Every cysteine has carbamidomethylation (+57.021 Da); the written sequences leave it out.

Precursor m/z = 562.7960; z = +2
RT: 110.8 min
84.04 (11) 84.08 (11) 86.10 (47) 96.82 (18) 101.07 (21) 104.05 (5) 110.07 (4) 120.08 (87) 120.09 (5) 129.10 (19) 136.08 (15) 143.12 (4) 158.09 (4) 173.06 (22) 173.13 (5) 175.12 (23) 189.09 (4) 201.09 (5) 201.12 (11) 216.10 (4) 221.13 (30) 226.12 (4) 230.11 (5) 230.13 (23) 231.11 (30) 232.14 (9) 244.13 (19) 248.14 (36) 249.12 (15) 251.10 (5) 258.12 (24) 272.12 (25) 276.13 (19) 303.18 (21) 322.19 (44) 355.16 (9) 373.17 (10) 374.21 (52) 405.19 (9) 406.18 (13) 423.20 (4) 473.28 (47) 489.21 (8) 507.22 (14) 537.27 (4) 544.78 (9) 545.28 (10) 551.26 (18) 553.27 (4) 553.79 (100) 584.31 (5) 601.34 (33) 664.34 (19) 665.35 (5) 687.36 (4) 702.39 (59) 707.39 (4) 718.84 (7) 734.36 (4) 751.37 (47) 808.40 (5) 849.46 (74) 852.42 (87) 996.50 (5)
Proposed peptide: QFFTQVAAGR, 0.99
Molecular formula: C51H77N15O14; Mass error: +0.0 ppm; Bond coverage: 8 of 9; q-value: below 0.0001; Precursor neutral mass: 1123.577 Da
Peak labels: 175.12 = y1+; 232.14 = y2+; 303.18 = y3+; 374.21 = y4+; 473.28 = y5+; 601.34 = y6+; 702.39 = y7+; 849.46 = y8+; 276.13 = b2+; 423.20 = b3+; 751.37 = b6+; 158.09 = y1-NH3+; 584.31 = y6-NH3+; 258.12 = b2-H2O+; 405.19 = b3-H2O+; 406.18 = b3-NH3+; 507.22 = b4-NH3+; 734.36 = b6-NH3+; 101.07 = a1+; 248.14 = a2+; 553.79 = p-H2O++; 221.13 = int(FT-CO); 231.11 = int(FT-H2O); 249.12 = int(FT); 84.04 = imm Q-NH3; 120.08 = imm F
Further peaks fit a co-eluting peptide: DGVTSINDFR/2 at m/z 562.27, with 173.06 = b2+; 272.12 = b3+; 322.19 = y2+; 373.17 = b4+; 551.26 = y4+; 664.34 = y5+; 852.42 = y7+

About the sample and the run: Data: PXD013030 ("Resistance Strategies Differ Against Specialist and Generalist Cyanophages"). Sample conditions: organism: Synechococcus; treatment: cyanophage infection. Proteins were proteolysed with trypsin. Run on Q Exactive, fragmented with HCD.